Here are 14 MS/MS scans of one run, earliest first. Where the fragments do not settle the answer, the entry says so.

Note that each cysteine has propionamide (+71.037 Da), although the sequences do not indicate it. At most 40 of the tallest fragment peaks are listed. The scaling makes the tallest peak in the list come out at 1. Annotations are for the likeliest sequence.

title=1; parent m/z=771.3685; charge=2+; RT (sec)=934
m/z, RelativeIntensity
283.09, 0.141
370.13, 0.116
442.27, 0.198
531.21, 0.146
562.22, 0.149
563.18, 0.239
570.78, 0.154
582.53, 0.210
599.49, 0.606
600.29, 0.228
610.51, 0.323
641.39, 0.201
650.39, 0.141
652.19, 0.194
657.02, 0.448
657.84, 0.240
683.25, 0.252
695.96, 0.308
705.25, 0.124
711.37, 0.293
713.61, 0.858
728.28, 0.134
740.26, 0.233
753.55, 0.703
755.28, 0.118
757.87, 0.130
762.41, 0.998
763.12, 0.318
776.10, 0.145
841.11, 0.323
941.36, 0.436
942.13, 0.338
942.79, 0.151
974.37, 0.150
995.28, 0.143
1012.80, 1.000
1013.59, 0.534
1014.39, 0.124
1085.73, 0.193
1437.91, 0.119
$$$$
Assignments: 610.51 -> y5+ | 711.37 -> y6+ +T | 941.36 -> y8+ +TE | 1012.80 -> y9+ +A | 570.78 -> y10++ +K | 599.49 -> y11++ +G | 657.02 -> y12++ +D | 713.61 -> y13++ +I | 683.25 -> b7-H2O+
Best hit: DIDGKATETSYNAR as its M+1 isotope
Confidence: 0.99
Could also be: none in contention
Intensity explained: 37% | Neutral mass: 1540.722 Da (M+1 peak) | Order not fixed by the main ion series: T7-E8, S10-R14

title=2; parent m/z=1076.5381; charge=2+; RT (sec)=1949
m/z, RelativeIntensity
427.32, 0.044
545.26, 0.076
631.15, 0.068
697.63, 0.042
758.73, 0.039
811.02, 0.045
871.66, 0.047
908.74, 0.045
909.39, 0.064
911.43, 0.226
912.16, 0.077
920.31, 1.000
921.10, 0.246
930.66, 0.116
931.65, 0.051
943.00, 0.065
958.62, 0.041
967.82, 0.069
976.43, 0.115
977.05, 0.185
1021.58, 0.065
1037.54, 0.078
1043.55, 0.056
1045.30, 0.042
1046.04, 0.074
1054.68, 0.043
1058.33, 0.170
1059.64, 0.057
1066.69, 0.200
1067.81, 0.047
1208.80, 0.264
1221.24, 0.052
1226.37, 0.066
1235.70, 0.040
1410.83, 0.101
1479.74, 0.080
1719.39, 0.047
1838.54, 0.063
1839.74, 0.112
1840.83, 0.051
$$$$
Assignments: 545.26 -> y4+ | 930.66 -> y7+ +KEK | 1208.80 -> y9+ +YD | 1410.83 -> y11+ +SD | 871.66 -> y14++ +ETT | 920.31 -> y15++ +P | 976.43 -> y16++ +I | 967.82 -> y16-H2O++ | 911.43 -> y15-H2O++ or y15-NH3++ | 1066.69 -> prec-H2O++ | 931.65 -> y7+ isotope
Best hit: AQIPETTSDYDKEKLQER as its M+1 isotope
Confidence: 0.98
Could also be: none in contention
Intensity explained: 52% | Neutral mass: 2151.062 Da (M+1 peak) | Order not fixed by the main ion series: A1-Q2, E5-T7, S8-D9, Y10-D11, K12-K14, L15-R18

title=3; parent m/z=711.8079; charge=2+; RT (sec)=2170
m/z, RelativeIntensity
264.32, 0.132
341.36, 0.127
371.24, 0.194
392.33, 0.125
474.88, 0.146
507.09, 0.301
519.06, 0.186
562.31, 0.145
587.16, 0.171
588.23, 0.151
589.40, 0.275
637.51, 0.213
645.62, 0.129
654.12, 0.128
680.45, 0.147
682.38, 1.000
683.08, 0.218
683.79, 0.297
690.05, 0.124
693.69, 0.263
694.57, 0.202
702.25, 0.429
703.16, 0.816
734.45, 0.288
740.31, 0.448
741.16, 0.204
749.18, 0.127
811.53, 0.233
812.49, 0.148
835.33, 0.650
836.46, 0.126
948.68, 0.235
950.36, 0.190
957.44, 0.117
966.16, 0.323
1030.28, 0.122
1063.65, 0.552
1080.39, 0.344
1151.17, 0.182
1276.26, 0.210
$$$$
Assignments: 507.09 -> y4+ | 835.33 -> y7+ +TNL | 1080.39 -> y9+ +NM | 587.16 -> b5+ | 1030.28 -> b9+ | 702.25 -> prec-H2O++ | 703.16 -> prec-NH3++ | 836.46 -> y7+ isotope
Best hit: DPENMTNLDACK as its M+1 isotope
Confidence: 0.99
Could also be: none in contention
Intensity explained: 28% | Neutral mass: 1421.601 Da (M+1 peak) | Order not fixed by the main ion series: D1-E3, N4-M5, T6-L8, A10-K12

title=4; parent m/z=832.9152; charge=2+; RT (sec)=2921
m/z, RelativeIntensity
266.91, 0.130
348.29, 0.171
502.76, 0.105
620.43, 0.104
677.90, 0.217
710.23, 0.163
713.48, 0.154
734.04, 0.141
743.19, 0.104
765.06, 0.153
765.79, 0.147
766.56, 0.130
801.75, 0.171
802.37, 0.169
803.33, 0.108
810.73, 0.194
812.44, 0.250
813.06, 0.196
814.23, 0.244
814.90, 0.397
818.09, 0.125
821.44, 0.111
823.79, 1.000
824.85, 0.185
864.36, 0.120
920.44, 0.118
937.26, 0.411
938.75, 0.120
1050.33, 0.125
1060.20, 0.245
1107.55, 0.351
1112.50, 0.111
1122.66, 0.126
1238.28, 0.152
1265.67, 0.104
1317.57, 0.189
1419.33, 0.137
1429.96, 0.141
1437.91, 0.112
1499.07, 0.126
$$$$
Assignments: 348.29 -> y3+ +NSK | 765.06 -> y6+ +CKD | 937.26 -> y8+ +GD | 1050.33 -> y9+ +L | 1107.55 -> y10+ +G | 1238.28 -> y11+ +M | 710.23 -> b7-NH3+ | 823.79 -> prec-H2O++
Best hit: VVINMGLGDCKDNSK as its M+1 isotope
Confidence: 0.55
Could also be: VVIN(+0.98)MGLGDCKDNSK, probability 0.30
Neutral mass: 1663.816 Da (M+1 peak)

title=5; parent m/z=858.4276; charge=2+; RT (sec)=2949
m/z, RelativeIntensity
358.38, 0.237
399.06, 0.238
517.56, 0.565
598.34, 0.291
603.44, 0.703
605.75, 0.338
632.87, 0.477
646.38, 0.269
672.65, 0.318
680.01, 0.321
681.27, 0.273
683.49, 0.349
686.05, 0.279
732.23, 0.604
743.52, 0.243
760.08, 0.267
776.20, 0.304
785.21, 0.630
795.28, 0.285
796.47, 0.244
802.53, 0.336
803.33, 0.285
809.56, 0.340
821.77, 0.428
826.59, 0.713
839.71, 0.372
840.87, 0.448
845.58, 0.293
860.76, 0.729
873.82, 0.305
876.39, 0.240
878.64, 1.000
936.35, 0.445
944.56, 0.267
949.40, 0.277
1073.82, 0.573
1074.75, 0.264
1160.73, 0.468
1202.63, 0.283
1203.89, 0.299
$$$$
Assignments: 603.44 -> y5+ | 802.53 -> y7+ +AQ | 873.82 -> y8+ +A | 944.56 -> y9+ +A | 1073.82 -> y10+ +E | 1202.63 -> y11+ +E | 785.21 -> b15++ | 743.52 -> a7+ | 1074.75 -> y10+ isotope
Best hit: VGLNEEEAAAQGYHVK as its M+1 isotope
Confidence: 0.85
Could also be: none in contention
Intensity explained: 23% | Neutral mass: 1714.841 Da (M+1 peak) | Order not fixed by the main ion series: V1-E5, A10-Q11, G12-V15

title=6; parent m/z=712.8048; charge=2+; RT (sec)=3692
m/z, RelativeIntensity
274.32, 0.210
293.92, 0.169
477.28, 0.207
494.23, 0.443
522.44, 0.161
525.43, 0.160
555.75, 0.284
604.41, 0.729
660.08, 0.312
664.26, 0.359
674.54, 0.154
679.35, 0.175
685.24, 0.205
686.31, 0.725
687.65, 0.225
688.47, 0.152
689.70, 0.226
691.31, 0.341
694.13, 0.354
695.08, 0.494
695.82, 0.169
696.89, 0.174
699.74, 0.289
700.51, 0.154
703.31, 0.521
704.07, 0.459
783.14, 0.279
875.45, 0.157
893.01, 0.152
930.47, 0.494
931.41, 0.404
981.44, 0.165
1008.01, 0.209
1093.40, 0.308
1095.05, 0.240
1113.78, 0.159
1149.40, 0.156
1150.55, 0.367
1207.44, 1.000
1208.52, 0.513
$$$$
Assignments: 293.92 -> y2+ +FK | 686.31 -> y6+ | 930.47 -> y8+ +DE | 1093.40 -> y9+ +Y | 1207.44 -> y10+ +N | 604.41 -> y10++ | 494.23 -> b4+ | 477.28 -> b4-NH3+ | 703.31 -> prec-H2O++ | 1208.52 -> y10+ isotope
Best hit: SENYDEYSAAFK as its M+1 isotope
Confidence: 0.75
Could also be: none in contention
Neutral mass: 1423.595 Da (M+1 peak)

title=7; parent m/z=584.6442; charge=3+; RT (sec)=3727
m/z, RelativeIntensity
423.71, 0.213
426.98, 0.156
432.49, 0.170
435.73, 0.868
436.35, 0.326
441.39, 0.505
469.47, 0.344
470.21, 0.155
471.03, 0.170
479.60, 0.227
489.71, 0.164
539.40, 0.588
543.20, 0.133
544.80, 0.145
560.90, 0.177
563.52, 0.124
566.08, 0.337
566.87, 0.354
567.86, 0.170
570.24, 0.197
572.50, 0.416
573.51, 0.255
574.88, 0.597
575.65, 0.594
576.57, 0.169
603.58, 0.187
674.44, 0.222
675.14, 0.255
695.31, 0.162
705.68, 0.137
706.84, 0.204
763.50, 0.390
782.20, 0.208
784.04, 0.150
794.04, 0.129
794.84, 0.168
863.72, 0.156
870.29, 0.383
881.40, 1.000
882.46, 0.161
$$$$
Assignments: 674.44 -> y6+ | 870.29 -> y8+ +PV | 435.73 -> y8++ | 479.60 -> y9++ +S | 695.31 -> b6+ | 881.40 -> b8+ +VS | 441.39 -> b8++ | 489.71 -> b9++ +P | 539.40 -> b10++ +V | 574.88 -> b11++ +A | 882.46 -> b8+ isotope
Best hit: SQDHLNVSPVATDVIR as its M+1 isotope
Confidence: 0.80
Could also be: none in contention
Neutral mass: 1750.911 Da (M+1 peak)

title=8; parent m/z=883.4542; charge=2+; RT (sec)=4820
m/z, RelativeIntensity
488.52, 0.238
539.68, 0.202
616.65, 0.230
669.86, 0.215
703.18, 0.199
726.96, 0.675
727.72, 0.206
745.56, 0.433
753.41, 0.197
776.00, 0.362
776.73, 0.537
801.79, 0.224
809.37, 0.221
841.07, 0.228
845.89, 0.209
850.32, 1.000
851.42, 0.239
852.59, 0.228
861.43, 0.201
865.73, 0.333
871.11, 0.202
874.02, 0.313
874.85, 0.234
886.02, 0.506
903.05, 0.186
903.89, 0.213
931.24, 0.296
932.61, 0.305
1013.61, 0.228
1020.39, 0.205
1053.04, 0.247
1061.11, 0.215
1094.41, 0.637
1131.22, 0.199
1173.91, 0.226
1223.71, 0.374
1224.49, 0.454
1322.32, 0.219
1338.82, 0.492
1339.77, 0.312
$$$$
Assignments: 488.52 -> y4+ | 616.65 -> y5+ +K | 745.56 -> y6+ +E | 1094.41 -> y9+ +YAD | 1223.71 -> y10+ +E | 1338.82 -> y11+ +D | 669.86 -> y11++ | 776.00 -> y13++ +VL | 1020.39 -> b9+ | 874.02 -> prec-H2O++ | 1339.77 -> y11+ isotope
Best hit: ITVLDEYADEKELAR as its M+1 isotope
Confidence: 0.99
Could also be: none in contention
Intensity explained: 31% | Neutral mass: 1764.894 Da (M+1 peak) | Order not fixed by the main ion series: I1-T2, V3-L4, Y7-D9, E12-R15

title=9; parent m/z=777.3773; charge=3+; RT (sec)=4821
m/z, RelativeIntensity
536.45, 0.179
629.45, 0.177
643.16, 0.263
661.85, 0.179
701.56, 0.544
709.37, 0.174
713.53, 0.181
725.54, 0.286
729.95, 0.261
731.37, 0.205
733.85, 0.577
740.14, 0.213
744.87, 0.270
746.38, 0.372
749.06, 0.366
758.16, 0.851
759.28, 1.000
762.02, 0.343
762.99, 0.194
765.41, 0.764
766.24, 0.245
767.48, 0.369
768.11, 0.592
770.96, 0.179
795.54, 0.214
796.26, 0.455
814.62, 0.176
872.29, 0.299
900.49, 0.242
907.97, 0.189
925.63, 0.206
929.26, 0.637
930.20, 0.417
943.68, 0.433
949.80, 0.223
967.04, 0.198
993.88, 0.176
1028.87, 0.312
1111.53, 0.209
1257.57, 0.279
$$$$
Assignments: 872.29 -> y14++ | 929.26 -> y15++ +N | 993.88 -> y16++ +K | 943.68 -> b8+ | 1257.57 -> b10+ +WQ | 758.16 -> b12++ +KE | 1111.53 -> b9-H2O+ | 629.45 -> b10++ or y5+
Best hit: EVDKNLDEWQKESVN(+0.98)GFYK as its M+1 isotope
Confidence: 0.65
Could also be: EVDKNLDEWQKESVNGFYK as its M+2 isotope, probability 0.15
Neutral mass: 2329.110 Da (M+1 peak)

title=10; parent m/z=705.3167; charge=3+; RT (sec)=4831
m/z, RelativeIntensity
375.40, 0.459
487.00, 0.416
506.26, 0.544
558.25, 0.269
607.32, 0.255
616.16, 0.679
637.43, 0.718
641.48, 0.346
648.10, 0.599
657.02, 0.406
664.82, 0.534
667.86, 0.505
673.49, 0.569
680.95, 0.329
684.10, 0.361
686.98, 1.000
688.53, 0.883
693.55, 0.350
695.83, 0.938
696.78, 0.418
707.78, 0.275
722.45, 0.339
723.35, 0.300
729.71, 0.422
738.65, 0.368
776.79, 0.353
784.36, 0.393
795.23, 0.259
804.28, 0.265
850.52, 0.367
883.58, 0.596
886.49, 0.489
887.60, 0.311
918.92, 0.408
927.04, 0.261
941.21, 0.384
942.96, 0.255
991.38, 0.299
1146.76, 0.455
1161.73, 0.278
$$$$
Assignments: 375.40 -> y3+ +LSR | 506.26 -> y4+ +M | 637.43 -> y5+ +M | 883.58 -> y7+ +DM | 707.78 -> y12++ | 886.49 -> b8+ | 558.25 -> b10++ +ND | 616.16 -> b11++ +D | 673.49 -> b12++ +D | 991.38 -> y17-H2O++ | 804.28 -> b14++ or y14-H2O++ | 887.60 -> b8+ isotope
Best hit: IM(+15.99)VKPDSVNDDDMMMLSR as its M+1 isotope
Confidence: 0.95
Could also be: none in contention
Intensity explained: 31% | Neutral mass: 2112.928 Da (M+1 peak) | Order not fixed by the main ion series: I1-D6, S7-V8, N9-D10, L16-R18

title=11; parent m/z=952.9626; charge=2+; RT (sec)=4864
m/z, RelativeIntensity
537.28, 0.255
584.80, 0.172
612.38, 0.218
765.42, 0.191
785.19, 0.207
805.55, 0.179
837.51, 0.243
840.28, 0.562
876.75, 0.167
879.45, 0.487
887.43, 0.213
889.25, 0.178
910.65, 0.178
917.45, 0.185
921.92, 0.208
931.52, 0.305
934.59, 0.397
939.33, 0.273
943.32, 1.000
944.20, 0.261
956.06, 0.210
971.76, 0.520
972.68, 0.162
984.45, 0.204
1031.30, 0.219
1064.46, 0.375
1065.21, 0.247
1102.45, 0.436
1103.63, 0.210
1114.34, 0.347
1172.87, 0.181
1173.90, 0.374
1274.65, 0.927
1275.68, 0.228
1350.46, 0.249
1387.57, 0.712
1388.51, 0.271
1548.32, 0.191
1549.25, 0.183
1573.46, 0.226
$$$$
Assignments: 537.28 -> y4+ | 840.28 -> y7+ +TSD | 1102.45 -> y9+ +FD | 1274.65 -> y11+ +TA | 1387.57 -> y12+ +I | 1064.46 -> b10+ | 879.45 -> b16++ | 612.38 -> b6-H2O+ | 943.32 -> prec-H2O++ | 1103.63 -> y9+ isotope | 1275.68 -> y11+ isotope | 1388.51 -> y12+ isotope
Best hit: CGVGEITAFDTSDYKVK as its M+1 isotope
Confidence: 0.99
Could also be: none in contention
Intensity explained: 46% | Neutral mass: 1903.911 Da (M+1 peak) | Order not fixed by the main ion series: C1-E5, T7-A8, F9-D10, T11-D13, Y14-V16

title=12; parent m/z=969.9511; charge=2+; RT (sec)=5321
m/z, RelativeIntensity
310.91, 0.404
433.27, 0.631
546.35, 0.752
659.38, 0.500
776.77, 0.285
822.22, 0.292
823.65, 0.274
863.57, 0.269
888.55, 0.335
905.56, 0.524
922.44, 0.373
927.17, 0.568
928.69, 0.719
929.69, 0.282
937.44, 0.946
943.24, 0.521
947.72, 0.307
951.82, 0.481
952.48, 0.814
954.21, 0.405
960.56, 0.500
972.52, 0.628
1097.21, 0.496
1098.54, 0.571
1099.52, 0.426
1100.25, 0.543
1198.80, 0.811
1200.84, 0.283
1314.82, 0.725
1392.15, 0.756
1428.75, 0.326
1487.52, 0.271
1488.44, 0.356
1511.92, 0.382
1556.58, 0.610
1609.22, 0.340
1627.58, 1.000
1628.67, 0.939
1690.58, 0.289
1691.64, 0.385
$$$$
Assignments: 433.27 -> y4+ | 546.35 -> y5+ +I | 659.38 -> y6+ +I | 822.22 -> y7+ +Y | 1097.21 -> y9+ +QF | 1556.58 -> y13+ | 1627.58 -> y14+ +A | 310.91 -> b2+ +YM(+15.99) | 1690.58 -> b14+ | 1487.52 -> b12-H2O+ | 960.56 -> prec-H2O++ | 1628.67 -> y14+ isotope
Best hit: YM(+15.99)AENDTQFYIINATK as its M+1 isotope
Confidence: 0.40
Could also be: YM(+15.99)AENDTQ(+0.98)FYIINATK, probability 0.35; YM(+15.99)AEN(+0.98)DTQFYIINATK, probability 0.20
Neutral mass: 1937.888 Da (M+1 peak)

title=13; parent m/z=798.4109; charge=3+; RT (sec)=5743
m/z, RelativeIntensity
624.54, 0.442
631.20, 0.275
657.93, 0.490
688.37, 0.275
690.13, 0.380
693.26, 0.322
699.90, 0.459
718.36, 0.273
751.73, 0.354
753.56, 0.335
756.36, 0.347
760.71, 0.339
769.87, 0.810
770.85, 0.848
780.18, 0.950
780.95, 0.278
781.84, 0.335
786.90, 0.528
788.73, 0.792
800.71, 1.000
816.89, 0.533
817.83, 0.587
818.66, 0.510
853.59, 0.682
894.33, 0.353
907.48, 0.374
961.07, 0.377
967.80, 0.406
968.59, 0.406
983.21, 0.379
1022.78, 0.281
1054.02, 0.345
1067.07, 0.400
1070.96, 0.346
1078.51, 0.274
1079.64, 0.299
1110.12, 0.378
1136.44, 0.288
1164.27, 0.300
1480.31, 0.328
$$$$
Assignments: 756.36 -> y7+ | 853.59 -> y8+ +P | 657.93 -> y12++ | 693.26 -> y13++ +A | 1067.07 -> y19++ | 894.33 -> b7+ | 1078.51 -> b9+ +LA | 967.80 -> y9+ or b17++
Best hit: KMEDCSELAPLHNPANLIGIR as its M+1 isotope
Confidence: 0.85
Could also be: none in contention
Intensity explained: 19% | Neutral mass: 2392.211 Da (M+1 peak) | Order not fixed by the main ion series: K1-M2, E3-E7, P10-N13, A15-R21

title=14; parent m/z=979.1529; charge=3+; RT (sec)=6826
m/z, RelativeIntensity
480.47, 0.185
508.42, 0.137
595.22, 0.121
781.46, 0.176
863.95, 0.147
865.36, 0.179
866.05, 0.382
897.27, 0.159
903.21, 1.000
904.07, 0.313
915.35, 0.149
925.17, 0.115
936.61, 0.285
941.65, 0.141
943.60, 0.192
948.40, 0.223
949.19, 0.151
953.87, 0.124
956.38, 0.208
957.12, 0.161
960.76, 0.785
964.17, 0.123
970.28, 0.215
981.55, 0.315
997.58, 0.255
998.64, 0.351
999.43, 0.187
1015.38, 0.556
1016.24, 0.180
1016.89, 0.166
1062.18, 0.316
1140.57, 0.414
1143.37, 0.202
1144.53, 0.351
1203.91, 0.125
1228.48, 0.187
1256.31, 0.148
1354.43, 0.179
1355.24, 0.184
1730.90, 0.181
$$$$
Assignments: 595.22 -> y5+ | 1015.38 -> y8+ +PHW | 508.42 -> y8++ | 1143.37 -> y10+ +GA | 1256.31 -> y11+ +L | 865.36 -> y16++ | 1062.18 -> y19++ +YMV | 1354.43 -> y25++ | 903.21 -> y25+++ | 925.17 -> b18++ | 960.76 -> b19++ +A | 1228.48 -> b23++ | 781.46 -> y14++ or y6+ | 897.27 -> b25+++ or y25-H2O+++ | 1016.24 -> y8+ isotope
Best hit: KVPDTN(+0.98)GVYMVPAFTGLGAPHWDAYAR as its M+1 isotope
Confidence: 0.85
Could also be: none in contention
Intensity explained: 45% | Neutral mass: 2934.437 Da (M+1 peak) | Order not fixed by the main ion series: K1-V2, P3-V8, Y9-V11, P12-G16, P20-W22, A24-R27

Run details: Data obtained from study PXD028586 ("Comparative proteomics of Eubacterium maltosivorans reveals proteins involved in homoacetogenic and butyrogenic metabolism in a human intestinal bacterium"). Sample origin: Eubacterium maltosivorans. Eubacterium maltosivorans, a human intestinal acetogen, was grown on lactate plus acetate, on H2/CO2, or on glucose to find proteins involved in lactate use and in the Wood-Ljungdahl pathway. Cell proteomes from each growth condition (three biological replicates each) were compared. The proteins were cleaved with trypsin. The mass spectrometer used was LTQ Orbitrap, with CID as the fragmentation method. Expect fragment mass errors of up to 0.5 m/z.